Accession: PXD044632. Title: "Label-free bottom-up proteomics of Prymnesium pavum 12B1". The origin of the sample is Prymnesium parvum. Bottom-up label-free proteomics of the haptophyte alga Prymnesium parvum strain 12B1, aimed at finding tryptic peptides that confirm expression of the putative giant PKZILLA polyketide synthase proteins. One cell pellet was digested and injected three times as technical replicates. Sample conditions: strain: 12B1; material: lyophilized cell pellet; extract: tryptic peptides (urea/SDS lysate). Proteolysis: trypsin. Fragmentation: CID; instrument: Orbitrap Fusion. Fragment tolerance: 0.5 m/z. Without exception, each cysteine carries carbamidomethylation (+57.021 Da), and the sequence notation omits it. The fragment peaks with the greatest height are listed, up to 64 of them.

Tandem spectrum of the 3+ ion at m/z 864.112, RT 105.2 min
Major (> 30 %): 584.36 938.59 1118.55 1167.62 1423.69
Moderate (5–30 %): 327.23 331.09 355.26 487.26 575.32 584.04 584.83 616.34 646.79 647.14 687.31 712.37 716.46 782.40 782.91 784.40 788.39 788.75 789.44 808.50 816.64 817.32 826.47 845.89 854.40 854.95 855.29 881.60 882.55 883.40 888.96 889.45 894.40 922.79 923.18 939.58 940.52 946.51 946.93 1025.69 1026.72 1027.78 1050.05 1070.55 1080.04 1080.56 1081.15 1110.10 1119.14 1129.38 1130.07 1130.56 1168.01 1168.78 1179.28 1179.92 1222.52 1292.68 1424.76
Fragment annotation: 716.46 (y6+), 487.26 (y9++), 1070.55 (y10+), 1167.62 (y11+), 584.36 (y11++), 1118.55 (y21++), 1168.01 (y22++), 355.26 (b4+), 1292.68 (b13+), 646.79 (b13++), 1423.69 (b14+), 712.37 (b14++), 1222.52 (b24++), 327.23 (a4+), 1424.76 (b14+ isotope)
Match: AALVPGNCLPLEGMPPGTVINNVEK (prob. 90%)
Modified residues: only the fixed ones
Molecular formula: C113H188N30O35S2
Share of listed intensity explained: 37%
Measured neutral mass: 2589.314 Da
Stretches of unproven order: A1-L3, P5-G13, G17-V19, I20-E24